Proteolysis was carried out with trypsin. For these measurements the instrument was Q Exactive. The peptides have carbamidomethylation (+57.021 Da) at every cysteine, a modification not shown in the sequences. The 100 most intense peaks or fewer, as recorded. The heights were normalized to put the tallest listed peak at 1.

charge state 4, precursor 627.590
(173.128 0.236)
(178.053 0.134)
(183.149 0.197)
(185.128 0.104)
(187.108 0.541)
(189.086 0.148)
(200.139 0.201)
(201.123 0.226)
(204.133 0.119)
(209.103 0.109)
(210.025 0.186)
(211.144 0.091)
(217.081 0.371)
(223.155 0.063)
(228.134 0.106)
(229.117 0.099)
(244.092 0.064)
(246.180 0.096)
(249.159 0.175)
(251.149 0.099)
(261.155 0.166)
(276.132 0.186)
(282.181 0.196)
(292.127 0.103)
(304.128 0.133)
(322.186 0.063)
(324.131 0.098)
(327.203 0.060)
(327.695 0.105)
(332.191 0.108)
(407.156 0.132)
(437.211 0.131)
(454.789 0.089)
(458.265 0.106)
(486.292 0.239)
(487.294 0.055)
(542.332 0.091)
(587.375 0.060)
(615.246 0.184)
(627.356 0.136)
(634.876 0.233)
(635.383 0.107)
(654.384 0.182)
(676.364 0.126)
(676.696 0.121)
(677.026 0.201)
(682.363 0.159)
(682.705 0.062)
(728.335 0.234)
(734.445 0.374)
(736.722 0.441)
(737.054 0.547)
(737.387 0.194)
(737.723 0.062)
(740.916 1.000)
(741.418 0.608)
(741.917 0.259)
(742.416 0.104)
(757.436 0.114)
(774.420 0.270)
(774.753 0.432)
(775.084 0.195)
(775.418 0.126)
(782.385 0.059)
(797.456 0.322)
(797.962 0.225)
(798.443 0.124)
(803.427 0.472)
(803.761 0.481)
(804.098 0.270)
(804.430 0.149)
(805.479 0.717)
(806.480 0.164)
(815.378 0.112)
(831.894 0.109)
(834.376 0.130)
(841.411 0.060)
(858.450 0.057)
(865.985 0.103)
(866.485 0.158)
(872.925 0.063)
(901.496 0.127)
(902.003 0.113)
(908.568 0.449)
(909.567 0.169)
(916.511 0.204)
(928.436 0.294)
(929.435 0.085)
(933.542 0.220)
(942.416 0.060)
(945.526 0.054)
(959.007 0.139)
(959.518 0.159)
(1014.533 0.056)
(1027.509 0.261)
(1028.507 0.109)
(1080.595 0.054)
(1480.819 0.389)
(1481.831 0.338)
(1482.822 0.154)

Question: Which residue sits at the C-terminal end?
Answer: K, that is, lysine.

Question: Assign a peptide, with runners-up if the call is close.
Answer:
1) VSLYQDAHIPDNFVPRIPLAGGK (confidence 99%)

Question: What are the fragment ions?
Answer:
187.108  b2
204.133  y2
261.155  y3
282.181  b3-18
322.186  internal AHI
324.131  internal DAH
332.191  y4
407.156  internal YQD
437.211  internal DAHI
454.789  y9^2
542.332  y6
634.876  y12^2
635.383  y12^2 13C
682.363  y19^3
736.722  y20^3
737.054  y20^3 13C
737.387  y20^3 13C2
737.723  y20^3 13C3
740.916  y14^2
741.418  y14^2 13C
741.917  y14^2 13C2
742.416  y14^2 13C3
774.420  y21^3
774.753  y21^3 13C
775.084  y21^3 13C2
775.418  y21^3 13C3
797.456  y15^2
797.962  y15^2 13C
803.427  y22^3
803.761  y22^3 13C
804.098  y22^3 13C2
804.430  y22^3 13C3
865.985  y16^2
866.485  y16^2 13C
901.496  y17^2
902.003  y17^2 13C
908.568  y9
909.567  y9 13C
959.007  y18^2
1014.533  y19-17^2
1027.509  b9
1028.507  b9 13C
1480.819  y14
1481.831  y14 13C
1482.822  y14 13C2

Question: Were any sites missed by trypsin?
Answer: Missed cleavage count: 1; located after R16.

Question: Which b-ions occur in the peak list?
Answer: b2 and b9.

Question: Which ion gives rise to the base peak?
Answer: The peak at m/z 740.916 comes from y14^2, that is, the last 14 residues (PDNFVPRIPLAGGK), charge 2+.